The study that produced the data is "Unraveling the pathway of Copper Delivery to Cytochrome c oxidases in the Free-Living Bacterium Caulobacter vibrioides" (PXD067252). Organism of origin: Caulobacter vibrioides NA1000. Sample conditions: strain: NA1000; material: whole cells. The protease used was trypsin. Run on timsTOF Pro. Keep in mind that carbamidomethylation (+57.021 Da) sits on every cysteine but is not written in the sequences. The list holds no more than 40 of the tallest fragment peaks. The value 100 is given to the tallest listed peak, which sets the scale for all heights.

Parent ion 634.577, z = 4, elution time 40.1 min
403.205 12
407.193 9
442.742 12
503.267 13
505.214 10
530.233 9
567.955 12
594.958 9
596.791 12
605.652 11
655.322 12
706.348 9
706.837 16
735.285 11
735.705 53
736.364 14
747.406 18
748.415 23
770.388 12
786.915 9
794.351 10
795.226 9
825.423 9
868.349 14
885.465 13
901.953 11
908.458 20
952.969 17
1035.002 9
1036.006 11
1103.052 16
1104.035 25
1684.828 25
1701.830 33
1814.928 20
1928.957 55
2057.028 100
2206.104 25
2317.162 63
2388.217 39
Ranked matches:
1. FALFQNIYRPGESQHLDMIAGK - 0.90
PTMs: none; Calculated mass: 2534.2740 Da; Intensity explained: 48%; Cleavages seen: 8 of 21; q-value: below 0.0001; Species: Caulobacter vibrioides; Measured neutral mass: 2534.279 Da; Stretches of unproven order: L3-F4, Y8-Q14, L16-K22
Assigned peaks: y18 2057.028; y20 2317.162; y17 1928.957; y21 2388.217; y15 1701.830; y15-NH3 1684.828; y16 1814.928; y7 747.406; y8^2+ 442.742; y15^3+ 567.955; y16^3+ 605.652